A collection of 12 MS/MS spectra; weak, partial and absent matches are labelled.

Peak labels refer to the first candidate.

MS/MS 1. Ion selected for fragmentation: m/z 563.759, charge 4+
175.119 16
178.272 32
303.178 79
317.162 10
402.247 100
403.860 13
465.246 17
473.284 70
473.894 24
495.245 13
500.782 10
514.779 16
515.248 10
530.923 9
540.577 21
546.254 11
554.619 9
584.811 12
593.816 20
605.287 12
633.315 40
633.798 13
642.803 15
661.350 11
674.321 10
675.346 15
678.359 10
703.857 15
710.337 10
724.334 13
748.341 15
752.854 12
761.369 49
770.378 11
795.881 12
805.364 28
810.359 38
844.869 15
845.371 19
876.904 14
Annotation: y(1) (175.119), y(3) (303.178), y(6)^2+ (317.162), y(4) (402.247), b(9)-H3PO4^2+ (465.246), y(5) (473.284), b(10)-H3PO4^2+ (514.779), b(15)^3+ (540.577), b(12)-H3PO4^2+ (593.816), b(11)-H2O^2+ (605.287), y(6) (633.315), b(12)-H2O^2+ (633.798), b(12)^2+ (642.803), b(13)-H3PO4^2+ (675.346), b(14)-H3PO4^2+ (703.857), b(13)^2+ (724.334), y(7) (748.341), b(15)-H3PO4^2+ (761.369), y(8) (805.364), b(15)^2+ (810.359), b(17)-H3PO4^2+ (876.904)
Proposed sequence: RGAQPGRHS(ph)VTGYGDC(cam)AVGAR, probability 98%
Modified residues: phosphorylation on S9 and carbamidomethylation on C16 | Monoisotopic mass: 2251.0066 Da | Explained intensity: 71% | Bond coverage: 8 of 20 | Measured neutral mass: 2251.007 Da | Order not shown by the fragments: R1-G12, G19-A20

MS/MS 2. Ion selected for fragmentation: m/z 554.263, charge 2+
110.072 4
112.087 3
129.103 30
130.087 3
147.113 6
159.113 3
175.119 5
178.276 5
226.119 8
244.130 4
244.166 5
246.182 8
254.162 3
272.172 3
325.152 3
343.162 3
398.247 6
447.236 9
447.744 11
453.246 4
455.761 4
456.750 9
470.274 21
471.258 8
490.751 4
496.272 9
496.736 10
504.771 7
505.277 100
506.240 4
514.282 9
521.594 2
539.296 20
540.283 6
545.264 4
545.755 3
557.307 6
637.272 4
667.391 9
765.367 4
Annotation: none made
Proposed sequence: none found
Measured neutral mass: 1106.511 Da

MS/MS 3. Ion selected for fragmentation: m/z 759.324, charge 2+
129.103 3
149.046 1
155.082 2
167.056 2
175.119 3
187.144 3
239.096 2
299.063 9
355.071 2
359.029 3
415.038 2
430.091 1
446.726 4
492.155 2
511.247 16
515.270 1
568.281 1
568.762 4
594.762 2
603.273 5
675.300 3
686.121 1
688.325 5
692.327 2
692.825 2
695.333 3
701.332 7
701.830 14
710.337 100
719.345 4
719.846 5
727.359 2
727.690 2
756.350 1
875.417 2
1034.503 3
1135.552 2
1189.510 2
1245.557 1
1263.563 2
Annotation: y(1) (175.119), a(2) (187.144), y(7)^2+ (446.726), y(8)^2+ (511.247), y(4)-NH3 (515.270), y(9)^2+ (568.762), y(10)-H3PO4^2+ (603.273), y(5)-NH3 (675.300), y(5) (692.327), prec-H3PO4^2+ (710.337), y(7)-NH3 (875.417), b(11)-H3PO4 (1245.557)
Proposed sequence: TLS(ph)DESIC(cam)SNRR, probability 95%
Modified residues: phosphorylation on S3 and carbamidomethylation on C8 | Monoisotopic mass: 1516.6341 Da | Explained intensity: 62% | Bond coverage: 5 of 11 | Measured neutral mass: 1516.633 Da | Order not shown by the fragments: T1-S3, S6-I7, C8-R11

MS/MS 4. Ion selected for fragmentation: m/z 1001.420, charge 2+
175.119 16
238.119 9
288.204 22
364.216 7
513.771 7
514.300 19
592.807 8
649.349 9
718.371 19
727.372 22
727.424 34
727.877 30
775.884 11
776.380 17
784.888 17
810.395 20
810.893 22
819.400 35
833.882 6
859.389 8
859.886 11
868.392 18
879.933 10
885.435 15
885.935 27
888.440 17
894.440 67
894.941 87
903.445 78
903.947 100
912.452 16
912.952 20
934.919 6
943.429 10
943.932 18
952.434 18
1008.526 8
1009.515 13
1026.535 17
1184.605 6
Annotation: none made
Proposed sequence: not identified
Measured neutral mass: 2000.825 Da

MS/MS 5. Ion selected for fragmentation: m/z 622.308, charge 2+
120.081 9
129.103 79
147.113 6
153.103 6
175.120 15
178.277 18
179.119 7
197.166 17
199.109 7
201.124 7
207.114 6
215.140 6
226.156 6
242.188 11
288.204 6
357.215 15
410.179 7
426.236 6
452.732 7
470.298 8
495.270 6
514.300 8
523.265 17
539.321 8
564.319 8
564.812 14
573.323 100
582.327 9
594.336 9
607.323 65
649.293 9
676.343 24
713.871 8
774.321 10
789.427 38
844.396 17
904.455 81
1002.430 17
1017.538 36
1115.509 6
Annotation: none made
Proposed sequence: not identified
Measured neutral mass: 1242.601 Da

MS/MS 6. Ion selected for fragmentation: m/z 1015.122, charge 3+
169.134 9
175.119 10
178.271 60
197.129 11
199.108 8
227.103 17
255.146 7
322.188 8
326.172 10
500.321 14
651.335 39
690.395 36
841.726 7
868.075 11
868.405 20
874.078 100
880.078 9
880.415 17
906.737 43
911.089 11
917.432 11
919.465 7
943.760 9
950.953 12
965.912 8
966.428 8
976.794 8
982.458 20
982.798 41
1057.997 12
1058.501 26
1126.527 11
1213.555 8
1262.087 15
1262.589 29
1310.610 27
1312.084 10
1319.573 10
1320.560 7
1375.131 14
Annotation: none made
Proposed sequence: unassigned
Measured neutral mass: 3042.344 Da

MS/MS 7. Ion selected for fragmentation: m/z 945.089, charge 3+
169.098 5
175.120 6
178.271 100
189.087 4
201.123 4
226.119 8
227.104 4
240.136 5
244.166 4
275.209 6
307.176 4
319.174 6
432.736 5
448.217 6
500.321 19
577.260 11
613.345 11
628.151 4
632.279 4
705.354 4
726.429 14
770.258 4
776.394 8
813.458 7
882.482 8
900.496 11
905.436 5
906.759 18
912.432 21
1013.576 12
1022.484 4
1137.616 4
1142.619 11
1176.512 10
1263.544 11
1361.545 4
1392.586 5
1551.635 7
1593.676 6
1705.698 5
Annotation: y(1) (175.120), int. LS (201.123), b(6)^2+ (307.176), y(3) (319.174), y(4) (448.217), y(5) (577.260), b(6) (613.345), y(12)-H3PO4^2+ (632.279), y(6) (705.354), b(7) (726.429), y(7) (776.394), b(8) (813.458), b(9)-H2O (882.482), b(9) (900.496), y(8) (905.436), prec-H3PO4^3+ (912.432), b(10) (1013.576), b(11) (1142.619), y(11)-H3PO4 (1176.512), y(12)-H3PO4 (1263.544), y(13)-H3PO4 (1392.586), y(15)-H3PO4 (1593.676)
Proposed sequence: RASQGLLSSIENSESDS(ph)SEAKEEGSR, probability 40%; alternatively RASQGLLSSIENSESDSS(ph)EAKEEGSR, probability 35%; alternatively RASQGLLSSIENSES(ph)DSSEAKEEGSR, probability 20%
Measured neutral mass: 2832.245 Da

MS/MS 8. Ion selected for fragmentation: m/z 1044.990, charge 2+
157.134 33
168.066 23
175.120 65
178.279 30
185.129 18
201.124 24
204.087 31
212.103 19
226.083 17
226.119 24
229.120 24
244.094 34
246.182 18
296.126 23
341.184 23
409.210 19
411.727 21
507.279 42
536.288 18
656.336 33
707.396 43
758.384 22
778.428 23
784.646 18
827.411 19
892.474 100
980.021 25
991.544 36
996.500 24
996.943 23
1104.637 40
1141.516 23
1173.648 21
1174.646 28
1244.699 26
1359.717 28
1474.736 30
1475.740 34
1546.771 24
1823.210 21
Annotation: a(2) (157.134), b(2) (185.129), int. LS (201.124), y(2) (246.182), b(4)-H2O (341.184), y(5) (507.279), y(7) (707.396), y(8) (778.428), y(9) (892.474), y(10) (991.544), y(11) (1104.637), y(12)-H3PO4 (1173.648), y(12)-H3PO4 13C (1174.646), y(13)-H3PO4 (1244.699), y(14)-H3PO4 (1359.717), y(15)-H3PO4 (1474.736), y(15)-H3PO4 13C (1475.740)
Proposed sequence: ALSSSADDAS(ph)LVNASISSSVK, probability 98%
Modified residues: phosphorylation on S10 | Monoisotopic mass: 2087.9624 Da | Explained intensity: 49% | Bond coverage: 8 of 20 | Measured neutral mass: 2087.965 Da | Order not shown by the fragments: A1-L2, S3-S10, S15-I16, V20-K21

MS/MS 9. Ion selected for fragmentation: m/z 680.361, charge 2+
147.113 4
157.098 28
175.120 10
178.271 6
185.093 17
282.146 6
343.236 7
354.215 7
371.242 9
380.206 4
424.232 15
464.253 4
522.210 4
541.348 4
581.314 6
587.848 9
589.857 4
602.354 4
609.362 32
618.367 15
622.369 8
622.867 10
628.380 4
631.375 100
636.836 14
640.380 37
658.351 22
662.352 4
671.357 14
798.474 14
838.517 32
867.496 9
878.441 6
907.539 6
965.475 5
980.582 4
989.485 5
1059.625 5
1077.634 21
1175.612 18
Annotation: y(1) (175.120), y(3)-NH3 (354.215), y(3) (371.242), b(4)-H3PO4 (424.232), b(4) (522.210), y(5) (541.348), y(10)^2+ (581.314), y(6) (628.380), prec-H3PO4^2+ (631.375), prec-H2O^2+ (671.357), y(8) (838.517), y(9)-H3PO4 (907.539), b(9) (989.485)
Proposed sequence: TPRS(ph)PLSGIPVR, probability 85%; alternatively T(ph)PRSPLSGIPVR, probability 15%
Modified residues: phosphorylation on S4 | Monoisotopic mass: 1358.7072 Da | Explained intensity: 40% | Bond coverage: 6 of 11 | Measured neutral mass: 1358.707 Da | Order not shown by the fragments: T1-P2, R3-S4, P5-L6, G8-I9, P10-V11

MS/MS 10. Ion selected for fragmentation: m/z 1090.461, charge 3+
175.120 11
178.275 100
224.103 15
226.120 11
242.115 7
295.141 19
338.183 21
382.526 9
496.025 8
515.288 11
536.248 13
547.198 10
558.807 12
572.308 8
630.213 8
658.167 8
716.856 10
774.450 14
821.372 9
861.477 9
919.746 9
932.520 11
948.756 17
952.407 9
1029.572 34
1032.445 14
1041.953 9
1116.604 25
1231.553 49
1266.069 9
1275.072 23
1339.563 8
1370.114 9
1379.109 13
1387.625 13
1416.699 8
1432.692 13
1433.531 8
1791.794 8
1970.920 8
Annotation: none made
Proposed sequence: not identified
Measured neutral mass: 3268.361 Da

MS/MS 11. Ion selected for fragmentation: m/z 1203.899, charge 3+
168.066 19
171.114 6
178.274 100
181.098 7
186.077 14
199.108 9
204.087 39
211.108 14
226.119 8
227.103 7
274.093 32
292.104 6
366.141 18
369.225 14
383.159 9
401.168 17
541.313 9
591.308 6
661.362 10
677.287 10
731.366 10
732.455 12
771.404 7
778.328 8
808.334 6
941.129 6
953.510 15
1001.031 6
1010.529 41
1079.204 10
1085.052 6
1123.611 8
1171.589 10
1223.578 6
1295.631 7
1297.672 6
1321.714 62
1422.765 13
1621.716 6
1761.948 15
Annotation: none made
Proposed sequence: unassigned
Measured neutral mass: 3608.675 Da

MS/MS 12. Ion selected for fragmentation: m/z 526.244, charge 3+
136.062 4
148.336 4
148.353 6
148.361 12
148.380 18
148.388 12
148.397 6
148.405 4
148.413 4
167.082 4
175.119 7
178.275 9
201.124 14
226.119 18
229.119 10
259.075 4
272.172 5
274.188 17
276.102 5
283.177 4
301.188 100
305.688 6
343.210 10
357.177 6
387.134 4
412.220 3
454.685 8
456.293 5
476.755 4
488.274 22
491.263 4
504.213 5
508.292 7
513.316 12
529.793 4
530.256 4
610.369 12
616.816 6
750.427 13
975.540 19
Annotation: y(1) (175.119), a(2) (201.124), b(2) (229.119), y(2) (272.172), y(6)^2+ (305.688), y(3) (343.210), b(3) (357.177), y(4) (456.293), y(10)-H3PO4^2+ (488.274), b(4) (504.213), y(5) (513.316), y(6) (610.369), y(8)-H3PO4 (750.427), y(10)-H3PO4 (975.540)
Proposed sequence: VEQM(ox)PQAS(ph)PGLAPR, probability 99%
Modified residues: oxidation on M4 and phosphorylation on S8 | Monoisotopic mass: 1575.7116 Da | Explained intensity: 35% | Bond coverage: 9 of 13 | Measured neutral mass: 1575.710 Da | Order not shown by the fragments: V1-E2, P5-S8

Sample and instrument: Species in the dataset: Saccharomyces cerevisiae and Homo sapiens. Run on Orbitrap Fusion Lumos.